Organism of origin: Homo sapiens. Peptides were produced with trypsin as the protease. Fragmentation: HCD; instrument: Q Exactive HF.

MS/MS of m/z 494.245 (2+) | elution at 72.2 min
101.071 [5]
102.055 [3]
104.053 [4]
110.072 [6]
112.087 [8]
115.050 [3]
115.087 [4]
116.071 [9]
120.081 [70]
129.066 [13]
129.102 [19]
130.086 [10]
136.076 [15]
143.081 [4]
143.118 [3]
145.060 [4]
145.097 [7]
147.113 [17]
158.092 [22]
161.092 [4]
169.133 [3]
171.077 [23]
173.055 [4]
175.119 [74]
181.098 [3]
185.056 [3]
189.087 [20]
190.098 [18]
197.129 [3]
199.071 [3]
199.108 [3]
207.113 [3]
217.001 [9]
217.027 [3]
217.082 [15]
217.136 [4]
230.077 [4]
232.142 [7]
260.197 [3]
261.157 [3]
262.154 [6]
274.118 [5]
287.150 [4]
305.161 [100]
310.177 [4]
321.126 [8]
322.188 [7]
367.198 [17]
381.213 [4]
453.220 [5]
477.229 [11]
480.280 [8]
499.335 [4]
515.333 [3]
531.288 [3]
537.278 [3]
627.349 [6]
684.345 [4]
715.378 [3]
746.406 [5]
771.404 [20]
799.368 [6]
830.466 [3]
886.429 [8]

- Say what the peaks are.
  - 147.113: y(1)
- 310.177: y(2)
- 367.198: y(3)
- 480.280: y(4)
- 627.349: y(5)
- 771.404: y(7)
- 886.429: y(8)
- 217.082: b(2)
- 129.102: y(1)-H2O
- 130.086: y(1)-NH3
- 199.071: b(2)-H2O
- 189.087: a(2)
- 120.081: imm F
- 136.076: imm Y

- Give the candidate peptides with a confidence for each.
  TDGSFIGYK [confident, 99%]

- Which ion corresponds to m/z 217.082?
  The m/z 217.082 peak is b(2), meaning the first 2 residues (TD), charge 1+.

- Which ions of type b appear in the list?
  b2.

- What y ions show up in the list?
  y1, y2, y3, y4, y5, y7 and y8.